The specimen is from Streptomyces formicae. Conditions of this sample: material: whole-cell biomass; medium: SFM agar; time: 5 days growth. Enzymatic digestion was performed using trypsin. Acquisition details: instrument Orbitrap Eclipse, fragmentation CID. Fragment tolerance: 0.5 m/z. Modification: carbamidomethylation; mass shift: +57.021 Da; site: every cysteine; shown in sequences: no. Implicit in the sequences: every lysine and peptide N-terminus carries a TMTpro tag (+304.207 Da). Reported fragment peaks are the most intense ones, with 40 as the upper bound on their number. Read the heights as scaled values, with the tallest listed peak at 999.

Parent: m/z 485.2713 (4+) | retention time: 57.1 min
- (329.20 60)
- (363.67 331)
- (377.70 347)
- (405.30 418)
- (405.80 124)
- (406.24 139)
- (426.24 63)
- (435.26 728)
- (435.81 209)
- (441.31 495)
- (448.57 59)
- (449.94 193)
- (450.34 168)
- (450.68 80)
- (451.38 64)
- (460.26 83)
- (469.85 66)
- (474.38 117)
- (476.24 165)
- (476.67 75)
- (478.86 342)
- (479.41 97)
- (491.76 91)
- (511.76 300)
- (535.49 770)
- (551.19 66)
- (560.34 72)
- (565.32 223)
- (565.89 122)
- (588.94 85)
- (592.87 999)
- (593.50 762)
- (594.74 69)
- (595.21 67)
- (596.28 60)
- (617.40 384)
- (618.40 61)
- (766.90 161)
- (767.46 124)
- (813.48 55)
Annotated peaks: 329.20 y3; 377.70 b5^2; 405.30 y8^2; 435.26 b6^2; 441.31 y12^3; 478.86 y9^2; 491.76 b7^2; 511.76 y15^3; 535.49 y10^2; 560.34 b3; 565.32 b8^2; 588.94 b15^3; 592.87 y11^2; 617.40 b4; 618.40 b4 M+1; 766.90 y15^2
ID: TPGGHDLFPVAGRPGR
Conf.: 0.99
Modified residues: only the fixed ones
Formula: C80[13C]7H137N25[15N]2O23
Theoretical neutral mass: 1937.0556 Da
Error: +0.2 ppm